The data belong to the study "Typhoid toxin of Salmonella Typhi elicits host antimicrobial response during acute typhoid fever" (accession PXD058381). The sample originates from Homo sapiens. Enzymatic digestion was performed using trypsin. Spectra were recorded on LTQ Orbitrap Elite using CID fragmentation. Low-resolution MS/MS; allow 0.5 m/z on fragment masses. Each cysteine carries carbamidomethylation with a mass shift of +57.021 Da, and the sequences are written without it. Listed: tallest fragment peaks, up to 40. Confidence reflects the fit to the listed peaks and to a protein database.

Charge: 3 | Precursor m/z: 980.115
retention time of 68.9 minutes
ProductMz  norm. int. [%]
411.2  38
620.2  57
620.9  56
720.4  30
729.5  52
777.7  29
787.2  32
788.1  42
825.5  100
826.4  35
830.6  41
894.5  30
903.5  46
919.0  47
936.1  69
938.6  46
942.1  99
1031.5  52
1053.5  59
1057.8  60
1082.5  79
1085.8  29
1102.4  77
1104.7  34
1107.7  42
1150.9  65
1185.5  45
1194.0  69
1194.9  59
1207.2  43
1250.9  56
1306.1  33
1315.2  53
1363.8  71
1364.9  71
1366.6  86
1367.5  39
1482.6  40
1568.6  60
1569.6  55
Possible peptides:
1. [+27.9949]-SPPEISHGVVAHMSDSYQYGEEVTYK, 70%
2. S[+27.9949]PPEISHGVVAHMSDSYQYGEEVTYK, 15%
3. other, 15%
The doubt is over which residue is modified.
Observed mass: 2937.323 Da
Ion assignments, taking the likeliest candidate: 411.2 y3; 825.5 y7; 1366.6 y11; 1568.6 y13; 919.0 y15 2+; 1053.5 y18 2+; 1082.5 y19 2+; 1194.0 y21 2+; 1250.9 y22 2+; 1363.8 y24 2+; 942.1 y25 3+; 1031.5 b10; 1102.4 b11; 729.5 b14 2+; 787.2 b15 2+; 830.6 b16 2+; 1057.8 b19 2+; 1085.8 b20 2+; 720.4 b14-H2O 2+; 777.7 b15-H2O 2+; 1150.9 y20 2+ or b21 2+; 1315.2 y23 2+ or b24 2+; 826.4 y7 isotope; 1367.5 y11 isotope; 1569.6 y13 isotope